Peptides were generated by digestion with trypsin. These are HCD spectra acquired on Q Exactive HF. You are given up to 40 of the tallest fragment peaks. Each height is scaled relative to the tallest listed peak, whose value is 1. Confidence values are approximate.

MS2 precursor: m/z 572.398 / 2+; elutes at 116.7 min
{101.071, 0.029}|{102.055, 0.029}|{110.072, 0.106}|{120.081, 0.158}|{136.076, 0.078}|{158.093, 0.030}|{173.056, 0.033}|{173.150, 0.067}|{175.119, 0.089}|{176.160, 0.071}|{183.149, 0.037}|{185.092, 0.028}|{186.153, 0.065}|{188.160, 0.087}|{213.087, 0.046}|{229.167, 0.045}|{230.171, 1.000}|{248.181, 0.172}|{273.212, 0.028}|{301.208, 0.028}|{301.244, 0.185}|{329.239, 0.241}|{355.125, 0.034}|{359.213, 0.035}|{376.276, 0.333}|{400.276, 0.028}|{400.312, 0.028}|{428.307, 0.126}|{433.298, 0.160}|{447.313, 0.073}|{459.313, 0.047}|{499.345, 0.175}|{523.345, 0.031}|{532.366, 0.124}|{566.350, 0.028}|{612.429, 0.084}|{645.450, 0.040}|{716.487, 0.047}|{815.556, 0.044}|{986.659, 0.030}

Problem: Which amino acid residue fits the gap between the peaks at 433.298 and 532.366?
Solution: Difference 99.068, in line with valine (V) (residue mass 99.068).

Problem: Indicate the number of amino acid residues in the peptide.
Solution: Number of residues: 7.

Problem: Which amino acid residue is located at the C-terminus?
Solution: Lysine (K).

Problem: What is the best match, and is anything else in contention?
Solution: [TMT6plex]-VVAIVGK[TMT6plex] - 0.99

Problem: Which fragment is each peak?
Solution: 230.17 = cleaved tag; 301.24 = a1; 329.24 = b1; 376.28 = y1; 400.31 = a2; 428.31 = b2; 433.30 = y2; 499.35 = b3; 532.37 = y3; 612.43 = b4; 645.45 = y4; 716.49 = y5; 815.56 = y6

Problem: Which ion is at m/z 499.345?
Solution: m/z 499.345 is assigned as b3, that is, the first 3 residues (VVA), charge 1+.

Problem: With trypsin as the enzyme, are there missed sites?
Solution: Missed cleavages: none.

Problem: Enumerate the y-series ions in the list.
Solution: y1, y2, y3, y4, y5 and y6.